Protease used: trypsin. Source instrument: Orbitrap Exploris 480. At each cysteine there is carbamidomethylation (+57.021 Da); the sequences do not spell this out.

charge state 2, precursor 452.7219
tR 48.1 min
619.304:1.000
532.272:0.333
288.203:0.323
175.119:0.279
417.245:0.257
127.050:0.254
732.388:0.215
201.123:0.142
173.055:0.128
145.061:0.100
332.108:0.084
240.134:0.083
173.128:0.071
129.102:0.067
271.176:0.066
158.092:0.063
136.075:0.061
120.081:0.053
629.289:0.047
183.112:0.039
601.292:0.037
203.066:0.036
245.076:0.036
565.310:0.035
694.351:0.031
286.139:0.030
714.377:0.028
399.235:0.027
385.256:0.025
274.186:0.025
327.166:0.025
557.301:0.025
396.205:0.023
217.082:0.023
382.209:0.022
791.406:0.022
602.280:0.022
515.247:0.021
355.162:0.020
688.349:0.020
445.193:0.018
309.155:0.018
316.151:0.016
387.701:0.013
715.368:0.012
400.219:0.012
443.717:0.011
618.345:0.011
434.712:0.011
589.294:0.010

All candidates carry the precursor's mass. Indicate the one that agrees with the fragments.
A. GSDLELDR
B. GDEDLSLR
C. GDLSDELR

Choose C, GDLSDELR. Matched b and y ions by option: 3 for A, 4 for B and 8 for C.

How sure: high, 99%
Identified fragments:
- 145.061: a2
- 158.092: y1-NH3
- 173.055: b2
- 173.128: int(LS-CO)
- 175.119: y1
- 183.112: int(LS-H2O)
- 201.123: int(LS)
- 203.066: int(SD)
- 217.082: int(DE-CO)
- 245.076: int(DE)
- 271.176: y2-NH3
- 286.139: b3
- 288.203: y2
- 316.151: int(DLS)
- 332.108: int(SDE)
- 355.162: b4-H2O
- 399.235: y3-H2O
- 400.219: y3-NH3
- 417.245: y3
- 443.717: parent-H2O++
- 445.193: int(LSDE)
- 515.247: y4-NH3
- 532.272: y4
- 601.292: y5-H2O
- 602.280: y5-NH3
- 619.304: y5
- 714.377: y6-H2O
- 715.368: y6-NH3
- 732.388: y6